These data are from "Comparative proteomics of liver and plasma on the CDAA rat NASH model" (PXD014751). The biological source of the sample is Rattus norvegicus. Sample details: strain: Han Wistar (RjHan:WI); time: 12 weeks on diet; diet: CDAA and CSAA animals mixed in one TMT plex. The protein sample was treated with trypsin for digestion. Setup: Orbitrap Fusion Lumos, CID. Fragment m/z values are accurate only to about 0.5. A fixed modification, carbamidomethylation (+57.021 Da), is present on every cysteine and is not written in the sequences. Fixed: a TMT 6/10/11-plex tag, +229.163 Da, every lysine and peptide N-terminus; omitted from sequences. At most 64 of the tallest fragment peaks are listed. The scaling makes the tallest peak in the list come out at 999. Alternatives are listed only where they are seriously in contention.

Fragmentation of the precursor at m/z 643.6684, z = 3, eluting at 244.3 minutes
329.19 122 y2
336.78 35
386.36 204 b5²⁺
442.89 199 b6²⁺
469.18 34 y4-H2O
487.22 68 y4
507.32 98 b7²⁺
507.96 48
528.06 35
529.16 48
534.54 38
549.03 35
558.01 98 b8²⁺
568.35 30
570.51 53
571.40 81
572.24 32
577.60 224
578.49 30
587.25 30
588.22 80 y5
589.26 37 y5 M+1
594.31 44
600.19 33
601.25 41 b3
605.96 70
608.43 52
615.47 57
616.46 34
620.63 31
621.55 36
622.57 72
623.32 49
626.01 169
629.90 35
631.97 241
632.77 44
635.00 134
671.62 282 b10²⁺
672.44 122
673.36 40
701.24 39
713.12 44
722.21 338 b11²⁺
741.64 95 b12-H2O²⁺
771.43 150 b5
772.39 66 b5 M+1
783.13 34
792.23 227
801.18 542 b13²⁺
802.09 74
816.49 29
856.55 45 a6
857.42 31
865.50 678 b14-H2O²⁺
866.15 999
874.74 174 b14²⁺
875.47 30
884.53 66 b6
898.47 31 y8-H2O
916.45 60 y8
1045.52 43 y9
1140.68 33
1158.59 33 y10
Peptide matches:
- GWQAVIETNLTGTFY: 0.99
Calculated mass: 1927.9883 Da; Matched intensity: 50%; Source protein: Peroxisomal trans-2-enoyl-CoA reductase (Pecr, Q9WVK3); Location: 123-137; Taxon: Rattus norvegicus; Precursor neutral mass: 1927.983 Da; Specificity: one end was not made by the enzyme; Residues whose order the peaks leave open: G1-Q3, A4-V5, N9-L10, G12-T13